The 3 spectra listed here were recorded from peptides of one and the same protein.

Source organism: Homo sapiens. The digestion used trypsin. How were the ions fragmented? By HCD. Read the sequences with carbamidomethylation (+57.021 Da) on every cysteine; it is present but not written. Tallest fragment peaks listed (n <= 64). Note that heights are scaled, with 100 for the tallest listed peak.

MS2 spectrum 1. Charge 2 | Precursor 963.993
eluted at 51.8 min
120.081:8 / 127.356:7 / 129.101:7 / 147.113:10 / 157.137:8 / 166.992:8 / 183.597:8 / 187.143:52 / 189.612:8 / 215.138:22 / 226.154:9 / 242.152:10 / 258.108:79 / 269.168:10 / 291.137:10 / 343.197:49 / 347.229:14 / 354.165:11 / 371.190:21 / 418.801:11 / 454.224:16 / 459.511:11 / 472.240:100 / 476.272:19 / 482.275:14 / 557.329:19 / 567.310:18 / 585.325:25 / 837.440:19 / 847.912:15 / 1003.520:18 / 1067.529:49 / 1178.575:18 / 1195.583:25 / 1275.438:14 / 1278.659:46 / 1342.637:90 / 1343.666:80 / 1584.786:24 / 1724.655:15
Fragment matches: 147.11 -> y1 +K, 347.23 -> y3 +SI, 476.27 -> y4 +E, 837.44 -> y7 +M[Oxidation]TI, 1067.53 -> y9 +TE, 1195.58 -> y10 +Q, 1584.79 -> y13 +EIF, 215.14 -> b2 +TL, 343.20 -> b3 +Q, 472.24 -> b4 +E, 585.33 -> b5 +I, 129.10 -> y1-H2O, 1278.66 -> y11-CH4SO, 847.91 -> y14-H2O++, 567.31 -> b5-H2O, 187.14 -> a2, 557.33 -> a5, 242.15 -> LQ internal, 258.11 -> QE internal, 371.19 -> LQE internal, 120.08 -> immonium F
Candidate peptides: {"TLQEIFQTEM[Oxidation]TIESIK": "secure"}

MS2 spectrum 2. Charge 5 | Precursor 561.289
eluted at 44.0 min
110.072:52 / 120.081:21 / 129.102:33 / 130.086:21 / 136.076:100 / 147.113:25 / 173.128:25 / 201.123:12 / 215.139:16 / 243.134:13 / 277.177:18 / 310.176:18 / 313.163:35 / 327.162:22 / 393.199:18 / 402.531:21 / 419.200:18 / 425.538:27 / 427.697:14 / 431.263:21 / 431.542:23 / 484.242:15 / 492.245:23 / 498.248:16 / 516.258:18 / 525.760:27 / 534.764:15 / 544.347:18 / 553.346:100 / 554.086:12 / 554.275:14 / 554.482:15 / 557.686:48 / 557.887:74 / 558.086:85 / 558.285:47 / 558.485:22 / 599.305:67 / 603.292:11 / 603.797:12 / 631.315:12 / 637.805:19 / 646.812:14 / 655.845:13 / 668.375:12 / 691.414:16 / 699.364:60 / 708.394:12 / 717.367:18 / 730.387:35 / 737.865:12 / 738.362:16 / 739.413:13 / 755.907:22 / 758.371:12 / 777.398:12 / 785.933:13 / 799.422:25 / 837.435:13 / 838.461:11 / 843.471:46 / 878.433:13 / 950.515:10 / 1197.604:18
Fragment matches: 147.11 -> y1 +K, 310.18 -> y2 +Y, 758.37 -> y6, 1197.60 -> y9 +PWR, 599.31 -> y9++, 655.85 -> y10++ +L, 699.36 -> y11++ +S, 755.91 -> y12++ +L, 799.42 -> y13++ +S, 717.37 -> y18+++, 419.20 -> b3 +DRF, 516.26 -> b4 +P, 327.16 -> b5++ +H, 427.70 -> b7++ +SN, 484.24 -> b8++ +L, 534.76 -> b9++ +T, 603.29 -> b10++ +H, 402.53 -> b10+++, 646.81 -> b11++ +S, 431.54 -> b11+++, 498.25 -> b13+++ +LS, 777.40 -> b20+++, 129.10 -> y1-H2O, 130.09 -> y1-NH3, 525.76 -> b9-H2O++, 637.81 -> b11-H2O++, 737.87 -> b13-H2O++, 738.36 -> b13-NH3++, 557.69 -> precursor-H2O^5, 557.89 -> precursor-NH3^5, 173.13 -> SL-CO internal, 201.12 -> SL internal, 215.14 -> LT internal, 110.07 -> immonium H, 120.08 -> immonium F, 136.08 -> immonium Y, 558.09 -> precursor-NH3^5 isotope, 558.29 -> precursor-NH3^5 2nd isotope, 558.49 -> precursor-NH3^5 3rd isotope, 603.80 -> b10++ isotope
Candidate peptides: {"DRFPHSNLTHSLSLPWRPSTYYK": "secure"}

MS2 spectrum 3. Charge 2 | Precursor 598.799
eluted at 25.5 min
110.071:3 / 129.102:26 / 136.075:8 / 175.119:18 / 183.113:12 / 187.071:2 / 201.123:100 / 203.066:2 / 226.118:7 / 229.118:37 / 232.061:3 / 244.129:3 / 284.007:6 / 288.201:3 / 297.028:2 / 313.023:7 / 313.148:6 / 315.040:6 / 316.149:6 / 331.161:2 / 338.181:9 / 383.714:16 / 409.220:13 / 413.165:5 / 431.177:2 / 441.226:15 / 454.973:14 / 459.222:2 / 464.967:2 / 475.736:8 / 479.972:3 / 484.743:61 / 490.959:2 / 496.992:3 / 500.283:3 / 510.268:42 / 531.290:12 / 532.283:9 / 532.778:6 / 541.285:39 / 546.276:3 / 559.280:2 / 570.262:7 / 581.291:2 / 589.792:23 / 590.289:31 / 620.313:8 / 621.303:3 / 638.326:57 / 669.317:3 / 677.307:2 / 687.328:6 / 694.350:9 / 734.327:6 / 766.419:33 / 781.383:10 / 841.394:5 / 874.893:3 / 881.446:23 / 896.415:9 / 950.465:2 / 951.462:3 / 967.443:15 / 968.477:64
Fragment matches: 175.12 -> y1 +R, 338.18 -> y2 +Y, 409.22 -> y3 +A, 510.27 -> y4 +T, 638.33 -> y5 +Q, 766.42 -> y6 +K, 383.71 -> y6++, 881.45 -> y7 +D, 441.23 -> y7++, 968.48 -> y8 +S, 484.74 -> y8++, 541.29 -> y9++ +L, 229.12 -> b2 +DL, 316.15 -> b3 +S, 431.18 -> b4 +D, 687.33 -> b6 +KQ, 620.31 -> y5-H2O, 621.30 -> y5-NH3, 950.47 -> y8-H2O, 475.74 -> y8-H2O++, 532.28 -> y9-H2O++, 413.17 -> b4-H2O, 669.32 -> b6-H2O, 201.12 -> a2, 589.79 -> precursor-H2O++, 590.29 -> precursor-NH3++, 203.07 -> SD internal, 244.13 -> DK internal, 313.15 -> SDK-H2O internal, 331.16 -> SDK internal, 459.22 -> SDKQ internal, 136.08 -> immonium Y
Candidate peptides: {"DLSDKQTAYR": "secure"}

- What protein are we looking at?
  Tektin-3 (TEKT3, Q9BXF9).

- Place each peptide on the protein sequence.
  DRFPHSNLTHSLSLPWRPSTYYK (35-57), DLSDKQTAYR (257-266), TLQEIFQTEMTIESIK (368-383).

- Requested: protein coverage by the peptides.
  The peptides cover 49 of the 490 residues, i.e. 10%.